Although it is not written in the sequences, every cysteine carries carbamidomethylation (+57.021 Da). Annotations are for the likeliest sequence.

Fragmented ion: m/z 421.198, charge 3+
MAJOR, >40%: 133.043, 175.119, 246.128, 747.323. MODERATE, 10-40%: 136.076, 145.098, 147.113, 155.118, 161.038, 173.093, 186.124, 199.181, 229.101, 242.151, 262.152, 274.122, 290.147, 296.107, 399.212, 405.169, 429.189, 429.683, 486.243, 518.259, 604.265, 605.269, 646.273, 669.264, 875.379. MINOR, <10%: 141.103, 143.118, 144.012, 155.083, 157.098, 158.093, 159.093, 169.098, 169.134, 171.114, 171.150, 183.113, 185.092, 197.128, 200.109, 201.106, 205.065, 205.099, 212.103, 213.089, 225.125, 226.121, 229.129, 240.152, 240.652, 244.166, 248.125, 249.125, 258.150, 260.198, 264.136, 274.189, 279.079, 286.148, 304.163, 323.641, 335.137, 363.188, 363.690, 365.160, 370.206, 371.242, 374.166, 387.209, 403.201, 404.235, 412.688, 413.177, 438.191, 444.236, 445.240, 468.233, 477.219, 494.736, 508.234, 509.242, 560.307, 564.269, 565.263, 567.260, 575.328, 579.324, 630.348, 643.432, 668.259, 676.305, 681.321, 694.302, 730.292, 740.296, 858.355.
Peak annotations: {"a2": 246.128, "a1": 133.043, "y1": 175.119, "y6": 747.323, "y7-NH3++": 429.683, "y4": 486.243, "y5": 646.273, "y7-H2O++": 429.189, "b2": 274.122, "y2": 262.152, "y7": 875.379, "internal LQ": 242.151, "y3": 399.212, "y7-NH3": 858.355, "y1-NH3": 158.093, "y6++": 374.166, "b3": 387.209, "y8++": 494.736, "y5++": 323.641, "y7++": 438.191, "y3++": 200.109, "y4-H2O": 468.233, "y6-NH3": 730.292, "y6-H2O++": 365.160}
Putative peptide: CLLQTCSHSR
Assignment confidence: 99%
Modified residues: only the fixed ones | Monoisotopic mass: 1260.5703 Da | Explained intensity: 46% | Backbone bonds with an ion: 8 of 9 | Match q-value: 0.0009 | Termini: one end was not made by the enzyme | Order taken from the database: C1-L2

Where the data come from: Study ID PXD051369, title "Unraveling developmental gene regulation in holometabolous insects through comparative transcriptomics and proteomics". Origin (species): Bombyx mori. Recorded for this sample: material: whole animal; time: pupa, day 3 post-pupation; stage: pupa. The protease used was trypsin. Setup: Orbitrap Exploris 480, HCD.